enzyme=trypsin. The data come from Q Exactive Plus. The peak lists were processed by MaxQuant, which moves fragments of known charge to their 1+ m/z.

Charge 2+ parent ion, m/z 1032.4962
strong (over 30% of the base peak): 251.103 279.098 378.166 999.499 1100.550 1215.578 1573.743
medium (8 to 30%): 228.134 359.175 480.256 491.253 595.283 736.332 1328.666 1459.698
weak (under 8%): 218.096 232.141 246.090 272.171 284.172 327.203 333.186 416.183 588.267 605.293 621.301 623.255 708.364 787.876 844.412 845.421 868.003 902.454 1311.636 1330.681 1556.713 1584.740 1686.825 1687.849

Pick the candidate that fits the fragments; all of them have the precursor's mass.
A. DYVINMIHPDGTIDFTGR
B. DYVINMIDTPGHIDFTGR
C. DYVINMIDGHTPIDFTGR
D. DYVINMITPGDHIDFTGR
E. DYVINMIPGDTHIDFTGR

Option B.

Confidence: 99%
Identified fragments:
| m/z | ion |
|---|---|
| 218.10 | int NM-CO |
| 228.13 | int IN |
| 232.14 | y2 |
| 246.09 | int NM |
| 251.10 | a2 |
| 279.10 | b2 |
| 327.20 | int VIN |
| 333.19 | y3 |
| 359.18 | int INM |
| 378.17 | b3 |
| 480.26 | y4 |
| 491.25 | b4 |
| 588.27 | b5-NH3 |
| 595.28 | y5 |
| 605.29 | b5 |
| 708.36 | y6 |
| 736.33 | b6 |
| 845.42 | y7 |
| 902.45 | y8 |
| 999.50 | y9 |
| 1100.55 | y10 |
| 1215.58 | y11 |
| 1311.64 | y12-NH3 |
| 1328.67 | y12 |
| 1459.70 | y13 |
| 1556.71 | y14-NH3 |
| 1573.74 | y14 |
| 1584.74 | b14 |
| 1686.83 | y15 |